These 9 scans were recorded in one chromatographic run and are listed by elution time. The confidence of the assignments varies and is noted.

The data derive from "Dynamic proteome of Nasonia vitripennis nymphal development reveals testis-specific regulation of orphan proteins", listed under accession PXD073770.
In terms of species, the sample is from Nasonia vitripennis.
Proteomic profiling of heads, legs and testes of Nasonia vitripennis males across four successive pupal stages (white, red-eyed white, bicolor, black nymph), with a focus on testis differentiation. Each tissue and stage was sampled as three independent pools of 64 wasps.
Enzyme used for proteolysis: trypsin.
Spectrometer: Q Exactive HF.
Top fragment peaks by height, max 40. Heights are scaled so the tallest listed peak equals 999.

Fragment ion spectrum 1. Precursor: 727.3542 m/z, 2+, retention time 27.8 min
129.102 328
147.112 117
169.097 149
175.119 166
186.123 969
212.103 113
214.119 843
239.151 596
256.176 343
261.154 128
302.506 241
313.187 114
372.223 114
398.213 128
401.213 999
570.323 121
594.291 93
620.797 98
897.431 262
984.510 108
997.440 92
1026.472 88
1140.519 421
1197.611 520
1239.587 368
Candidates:
1. NVVNEAQNWHNK via the M+1 peak 0.99
Monoisotopic mass: 1451.6906 Da
Explained intensity: 50%
Annotation:
129.102 328 y1-H2O
147.112 117 y1
169.097 149 none
175.119 166 none
186.123 969 a2
212.103 113 none
214.119 843 b2
239.151 596 none
256.176 343 none
261.154 128 y2
302.506 241 none
313.187 114 b3
372.223 114 none
398.213 128 y3
401.213 999 none
570.323 121 none
594.291 93 none
620.797 98 none
897.431 262 y7
984.510 108 none
997.440 92 none
1026.472 88 y8
1140.519 421 y9
1197.611 520 none
1239.587 368 y10

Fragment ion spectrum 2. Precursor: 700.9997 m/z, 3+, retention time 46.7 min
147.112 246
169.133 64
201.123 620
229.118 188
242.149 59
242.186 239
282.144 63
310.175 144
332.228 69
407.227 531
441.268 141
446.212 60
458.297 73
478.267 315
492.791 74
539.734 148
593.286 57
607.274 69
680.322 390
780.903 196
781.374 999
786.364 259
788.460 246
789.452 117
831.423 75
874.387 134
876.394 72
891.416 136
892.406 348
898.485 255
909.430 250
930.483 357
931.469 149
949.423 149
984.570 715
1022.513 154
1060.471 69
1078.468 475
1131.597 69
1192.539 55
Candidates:
1. DLNEKGEYELQTSDAPYK via the M+1 peak 0.99
Monoisotopic mass: 2098.9695 Da
Explained intensity: 63%
Protein match: Glycine--tRNA ligase (100123216, A0A7M7GBT4)
Protein positions: 537-554
Annotation:
147.112 246 y1
169.133 64 none
201.123 620 a2
229.118 188 b2
242.149 59 int. LQ
242.186 239 none
282.144 63 none
310.175 144 y2
332.228 69 none
407.227 531 y3
441.268 141 none
446.212 60 y8-H2O²⁺
458.297 73 none
478.267 315 y4
492.791 74 none
539.734 148 b9²⁺
593.286 57 y5
607.274 69 none
680.322 390 y6
780.903 196 none
781.374 999 y7
786.364 259 b7
788.460 246 none
789.452 117 none
831.423 75 none
874.387 134 none
876.394 72 none
891.416 136 y8-H2O
892.406 348 y8-NH3
898.485 255 none
909.430 250 y8
930.483 357 none
931.469 149 none
949.423 149 b8
984.570 715 none
1022.513 154 y9
1060.471 69 none
1078.468 475 b9
1131.597 69 none
1192.539 55 none

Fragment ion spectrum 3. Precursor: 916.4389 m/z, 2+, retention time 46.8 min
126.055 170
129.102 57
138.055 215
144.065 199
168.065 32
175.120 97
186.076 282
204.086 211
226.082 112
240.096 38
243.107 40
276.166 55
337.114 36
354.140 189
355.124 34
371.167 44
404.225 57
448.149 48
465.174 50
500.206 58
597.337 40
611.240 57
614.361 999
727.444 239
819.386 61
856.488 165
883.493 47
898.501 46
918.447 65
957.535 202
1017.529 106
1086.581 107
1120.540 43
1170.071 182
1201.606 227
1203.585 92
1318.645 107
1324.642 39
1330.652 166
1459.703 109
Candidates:
1. ENQQEDETELPLQTR via the M+2 peak 0.99
Monoisotopic mass: 1828.8439 Da
Explained intensity: 56%
Annotation:
126.055 170 none
129.102 57 none
138.055 215 none
144.065 199 none
168.065 32 none
175.120 97 y1
186.076 282 none
204.086 211 none
226.082 112 b2-H2O
240.096 38 none
243.107 40 int. NQ
276.166 55 y2
337.114 36 none
354.140 189 b3-H2O
355.124 34 b3-NH3
371.167 44 int. NQQ
404.225 57 y3
448.149 48 none
465.174 50 none
500.206 58 b4
597.337 40 y5-NH3
611.240 57 b5-H2O
614.361 999 y5
727.444 239 y6
819.386 61 none
856.488 165 y7
883.493 47 none
898.501 46 none
918.447 65 none
957.535 202 y8
1017.529 106 none
1086.581 107 y9
1120.540 43 none
1170.071 182 none
1201.606 227 y10
1203.585 92 none
1318.645 107 none
1324.642 39 none
1330.652 166 y11
1459.703 109 none

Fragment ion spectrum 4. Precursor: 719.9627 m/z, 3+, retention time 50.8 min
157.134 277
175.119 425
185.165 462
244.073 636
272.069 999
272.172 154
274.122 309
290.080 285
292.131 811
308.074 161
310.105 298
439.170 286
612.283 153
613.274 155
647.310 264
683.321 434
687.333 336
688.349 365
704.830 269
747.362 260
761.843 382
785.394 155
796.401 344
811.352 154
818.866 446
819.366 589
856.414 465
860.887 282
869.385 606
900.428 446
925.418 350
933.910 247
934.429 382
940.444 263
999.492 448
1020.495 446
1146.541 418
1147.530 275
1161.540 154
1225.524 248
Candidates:
1. EC(+57.02)ETNNDC(+57.02)LSHLAC(+57.02)TGFK via the M+2 peak 0.85
2. EC(+57.02)ETN(+0.98)NDC(+57.02)LSHLAC(+57.02)TGFK via the M+1 peak 0.05
Monoisotopic mass: 2154.8769 Da
Explained intensity: 40%
Protein match: Dumpy (A0A7M7QVF9)
Protein positions: 5127-5144
Annotation for the leading candidate:
157.134 277 none
175.119 425 none
185.165 462 none
244.073 636 none
272.069 999 b2-H2O
272.172 154 none
274.122 309 none
290.080 285 b2
292.131 811 none
308.074 161 none
310.105 298 none
439.170 286 none
612.283 153 y5
613.274 155 none
647.310 264 y11²⁺
683.321 434 y6
687.333 336 none
688.349 365 none
704.830 269 y12²⁺
747.362 260 none
761.843 382 y13²⁺
785.394 155 none
796.401 344 y7
811.352 154 none
818.866 446 y14²⁺
819.366 589 y14²⁺ iso1
856.414 465 none
860.887 282 y15-NH3²⁺
869.385 606 y15²⁺
900.428 446 none
925.418 350 none
933.910 247 y16²⁺
934.429 382 none
940.444 263 none
999.492 448 none
1020.495 446 y9
1146.541 418 none
1147.530 275 none
1161.540 154 none
1225.524 248 none

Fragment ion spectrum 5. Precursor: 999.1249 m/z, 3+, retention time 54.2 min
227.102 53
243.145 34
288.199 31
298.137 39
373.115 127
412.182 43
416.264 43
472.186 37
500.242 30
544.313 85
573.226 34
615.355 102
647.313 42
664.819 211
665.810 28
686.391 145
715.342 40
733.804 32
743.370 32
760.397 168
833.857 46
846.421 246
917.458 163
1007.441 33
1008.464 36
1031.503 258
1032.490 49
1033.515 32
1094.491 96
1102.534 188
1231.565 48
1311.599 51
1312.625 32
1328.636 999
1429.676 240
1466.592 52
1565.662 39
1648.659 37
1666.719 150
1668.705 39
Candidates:
1. NKQEFLSC(+57.02)SPC(+57.02)DVTPEANAC(+57.02)AAQQLR via the M+1 peak 0.99
Monoisotopic mass: 2993.3430 Da
Explained intensity: 92%
Protein match: Uncharacterized protein (A0A7M7TAN9)
Protein positions: 574-599
Annotation:
227.102 53 int. PE
243.145 34 b2
288.199 31 y2
298.137 39 int. PEA
373.115 127 int. PC(+57.02)D
412.182 43 int. PEAN
416.264 43 y3
472.186 37 int. PC(+57.02)DV
500.242 30 b4
544.313 85 y4
573.226 34 none
615.355 102 y5
647.313 42 b5
664.819 211 y12²⁺
665.810 28 none
686.391 145 y6
715.342 40 y13²⁺
733.804 32 b12²⁺
743.370 32 b6-NH3
760.397 168 b6
833.857 46 b14²⁺
846.421 246 y7
917.458 163 y8
1007.441 33 none
1008.464 36 none
1031.503 258 y9
1032.490 49 none
1033.515 32 none
1094.491 96 b9
1102.534 188 y10
1231.565 48 y11
1311.599 51 y12-NH3
1312.625 32 none
1328.636 999 y12
1429.676 240 y13
1466.592 52 b12
1565.662 39 b13
1648.659 37 none
1666.719 150 b14
1668.705 39 none

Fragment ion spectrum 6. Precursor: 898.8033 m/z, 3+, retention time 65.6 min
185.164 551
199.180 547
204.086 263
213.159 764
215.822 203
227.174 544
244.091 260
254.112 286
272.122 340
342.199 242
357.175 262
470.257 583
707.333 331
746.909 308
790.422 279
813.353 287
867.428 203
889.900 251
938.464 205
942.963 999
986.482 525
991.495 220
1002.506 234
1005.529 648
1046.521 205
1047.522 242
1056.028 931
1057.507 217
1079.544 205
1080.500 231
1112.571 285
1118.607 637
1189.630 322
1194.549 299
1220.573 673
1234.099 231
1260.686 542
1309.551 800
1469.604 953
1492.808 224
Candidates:
1. ILDQLC(+57.02)SGNLSPTQHLETQQALVK via the M+1 peak 0.90
Monoisotopic mass: 2692.3854 Da
Explained intensity: 29%
Protein match: CYRIA/CYRIB Rac1 binding domain-containing protein (A0A7M7IQ51)
Protein positions: 110-133
Annotation:
185.164 551 none
199.180 547 a2
204.086 263 none
213.159 764 none
215.822 203 none
227.174 544 b2
244.091 260 none
254.112 286 none
272.122 340 none
342.199 242 b3
357.175 262 int. LDQ
470.257 583 b4
707.333 331 none
746.909 308 y13²⁺
790.422 279 y14²⁺
813.353 287 none
867.428 203 none
889.900 251 none
938.464 205 none
942.963 999 none
986.482 525 none
991.495 220 none
1002.506 234 none
1005.529 648 none
1046.521 205 none
1047.522 242 y19-NH3²⁺
1056.028 931 y19²⁺
1057.507 217 none
1079.544 205 none
1080.500 231 none
1112.571 285 y20²⁺
1118.607 637 none
1189.630 322 none
1194.549 299 none
1220.573 673 none
1234.099 231 y22²⁺
1260.686 542 none
1309.551 800 none
1469.604 953 none
1492.808 224 y13

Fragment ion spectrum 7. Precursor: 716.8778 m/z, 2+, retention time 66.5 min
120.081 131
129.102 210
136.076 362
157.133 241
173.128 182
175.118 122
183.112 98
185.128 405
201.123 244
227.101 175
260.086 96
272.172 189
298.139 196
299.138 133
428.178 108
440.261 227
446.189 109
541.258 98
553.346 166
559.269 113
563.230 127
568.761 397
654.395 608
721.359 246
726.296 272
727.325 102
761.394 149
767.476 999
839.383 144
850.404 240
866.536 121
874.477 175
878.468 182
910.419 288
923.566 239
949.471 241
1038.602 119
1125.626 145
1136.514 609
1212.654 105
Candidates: none found

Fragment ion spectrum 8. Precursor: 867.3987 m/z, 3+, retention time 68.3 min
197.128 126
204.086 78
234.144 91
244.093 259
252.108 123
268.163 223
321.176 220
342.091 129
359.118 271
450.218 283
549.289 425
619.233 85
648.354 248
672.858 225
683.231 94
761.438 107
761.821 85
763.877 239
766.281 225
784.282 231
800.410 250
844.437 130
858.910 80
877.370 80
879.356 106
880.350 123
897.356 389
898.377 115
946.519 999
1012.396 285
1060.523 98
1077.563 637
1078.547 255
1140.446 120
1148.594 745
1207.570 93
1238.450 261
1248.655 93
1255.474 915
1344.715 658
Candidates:
1. NHNSDDTIDQDPVAMGQLVVESSK via the M+1 peak 0.90
Monoisotopic mass: 2598.1868 Da
Explained intensity: 81%
Protein match: P-type domain-containing protein (A0A7M7TAM9)
Protein positions: 764-787
Annotation:
197.128 126 int. PV
204.086 78 none
234.144 91 y2
244.093 259 int. DQ
252.108 123 b2
268.163 223 int. PVA
321.176 220 y3
342.091 129 none
359.118 271 int. DQD
450.218 283 y4
549.289 425 y5
619.233 85 b11-H2O²⁺
648.354 248 y6
672.858 225 y13²⁺
683.231 94 b6
761.438 107 y7
761.821 85 b14²⁺
763.877 239 none
766.281 225 b7-H2O
784.282 231 b7
800.410 250 none
844.437 130 none
858.910 80 none
877.370 80 none
879.356 106 b8-H2O
880.350 123 b8-NH3
897.356 389 none
898.377 115 none
946.519 999 y9
1012.396 285 b9
1060.523 98 y10-NH3
1077.563 637 y10
1078.547 255 none
1140.446 120 b10
1148.594 745 y11
1207.570 93 none
1238.450 261 b11-NH3
1248.655 93 none
1255.474 915 b11
1344.715 658 y13

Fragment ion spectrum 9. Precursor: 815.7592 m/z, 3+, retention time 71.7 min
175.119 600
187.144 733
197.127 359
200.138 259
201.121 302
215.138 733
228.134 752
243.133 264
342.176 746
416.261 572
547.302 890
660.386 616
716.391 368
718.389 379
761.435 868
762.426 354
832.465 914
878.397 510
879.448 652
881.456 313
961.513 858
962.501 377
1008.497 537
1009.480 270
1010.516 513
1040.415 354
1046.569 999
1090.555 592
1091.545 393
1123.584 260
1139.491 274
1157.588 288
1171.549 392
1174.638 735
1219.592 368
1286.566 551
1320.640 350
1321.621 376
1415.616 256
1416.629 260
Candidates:
1. LEKGPPTSAELTEEEATLMLQR via the M+2 peak 0.90
Monoisotopic mass: 2442.2312 Da
Explained intensity: 44%
Annotation:
175.119 600 y1
187.144 733 none
197.127 359 none
200.138 259 none
201.121 302 none
215.138 733 a2
228.134 752 none
243.133 264 b2
342.176 746 none
416.261 572 y3
547.302 890 y4
660.386 616 y5
716.391 368 none
718.389 379 none
761.435 868 y6
762.426 354 none
832.465 914 y7
878.397 510 none
879.448 652 none
881.456 313 none
961.513 858 y8
962.501 377 none
1008.497 537 y18²⁺
1009.480 270 none
1010.516 513 b10
1040.415 354 none
1046.569 999 none
1090.555 592 y9
1091.545 393 none
1123.584 260 b11
1139.491 274 none
1157.588 288 none
1171.549 392 none
1174.638 735 none
1219.592 368 y10
1286.566 551 none
1320.640 350 y11
1321.621 376 none
1415.616 256 none
1416.629 260 none